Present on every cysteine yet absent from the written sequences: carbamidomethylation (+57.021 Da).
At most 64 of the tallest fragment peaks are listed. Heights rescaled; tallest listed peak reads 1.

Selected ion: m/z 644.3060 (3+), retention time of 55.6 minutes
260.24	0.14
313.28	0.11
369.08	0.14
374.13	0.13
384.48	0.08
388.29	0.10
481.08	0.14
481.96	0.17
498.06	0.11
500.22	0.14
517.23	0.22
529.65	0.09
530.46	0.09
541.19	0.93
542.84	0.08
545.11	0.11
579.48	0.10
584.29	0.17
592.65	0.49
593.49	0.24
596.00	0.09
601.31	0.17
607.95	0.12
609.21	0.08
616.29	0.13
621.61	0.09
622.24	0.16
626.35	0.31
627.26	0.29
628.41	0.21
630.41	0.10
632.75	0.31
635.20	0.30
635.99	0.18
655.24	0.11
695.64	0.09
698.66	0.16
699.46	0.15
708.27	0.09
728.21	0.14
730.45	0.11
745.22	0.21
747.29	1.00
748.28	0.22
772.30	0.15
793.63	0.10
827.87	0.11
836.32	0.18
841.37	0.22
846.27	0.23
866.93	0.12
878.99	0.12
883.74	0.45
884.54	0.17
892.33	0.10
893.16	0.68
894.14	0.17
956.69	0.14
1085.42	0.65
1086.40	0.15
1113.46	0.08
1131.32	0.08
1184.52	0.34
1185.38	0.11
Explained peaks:
260.24,y2
313.28,b3
388.29,y3
500.22,y4-17
517.23,y4
541.19,b5
592.65,b10^2
655.24,b6
708.27,b12^2
747.29,y6
748.28,y6 isotope
772.30,b13^2
836.32,b14^2
841.37,b7
846.27,y7
883.74,b15-18^2
893.16,b15^2
1085.42,b9
1086.40,b9 isotope
1184.52,b10
1185.38,b10 isotope
Ranking: {"AQIDINWDEVTEEQLQ": 0.99}
Chemical formula: C83H127N21O32; Calculated mass: 1929.8956 Da; Precursor mass error: +0.3 ppm; Explained intensity: 52%; Bonds covered: 10 of 15; Termini: one end was not made by the enzyme

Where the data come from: Sample species: Verticillium longisporum. Conditions of this sample: strain: Vl43; material: culture supernatant (exoproteome); medium: simulated xylem medium; time: 4 days in test medium after 4 days pre-culture. Digestion enzyme: trypsin. Fragment spectra were generated by CID and measured on LTQ Orbitrap Velos. Fragments were measured at unit resolution, so match them within 0.5 m/z.